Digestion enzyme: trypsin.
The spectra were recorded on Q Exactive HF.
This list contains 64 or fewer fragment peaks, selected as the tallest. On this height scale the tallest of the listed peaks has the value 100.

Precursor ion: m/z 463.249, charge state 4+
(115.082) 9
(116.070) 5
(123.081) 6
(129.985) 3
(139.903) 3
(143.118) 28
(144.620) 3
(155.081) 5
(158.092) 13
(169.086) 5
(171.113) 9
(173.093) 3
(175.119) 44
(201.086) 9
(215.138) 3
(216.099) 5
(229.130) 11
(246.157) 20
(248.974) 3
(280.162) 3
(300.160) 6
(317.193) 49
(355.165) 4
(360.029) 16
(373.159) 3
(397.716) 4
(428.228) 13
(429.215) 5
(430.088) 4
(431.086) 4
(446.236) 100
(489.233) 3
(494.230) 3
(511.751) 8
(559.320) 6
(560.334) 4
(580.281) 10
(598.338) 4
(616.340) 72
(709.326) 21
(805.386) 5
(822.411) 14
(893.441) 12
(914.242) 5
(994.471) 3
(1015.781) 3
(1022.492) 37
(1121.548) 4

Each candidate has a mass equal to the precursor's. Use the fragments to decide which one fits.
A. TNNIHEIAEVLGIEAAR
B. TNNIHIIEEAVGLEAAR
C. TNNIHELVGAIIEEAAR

A fits best.

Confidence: 99%
Assignments: {"int(LG-CO)": 143.118, "y1-NH3": 158.092, "int(LG)": 171.113, "int(AE-CO)": 173.093, "y1": 175.119, "int(AE)": 201.086, "b2": 216.099, "y2-NH3": 229.130, "y2": 246.157, "y5 2+": 280.162, "y6-NH3 2+": 300.160, "y3": 317.193, "b6 2+": 355.165, "y4-H2O": 428.228, "y4-NH3": 429.215, "y4": 446.236, "b9 2+": 511.751, "y5": 559.320, "b5": 580.281, "y6-H2O": 598.338, "y6": 616.340, "b6": 709.326, "b7-NH3": 805.386, "b7": 822.411, "b8": 893.441, "b9": 1022.492, "b10": 1121.548}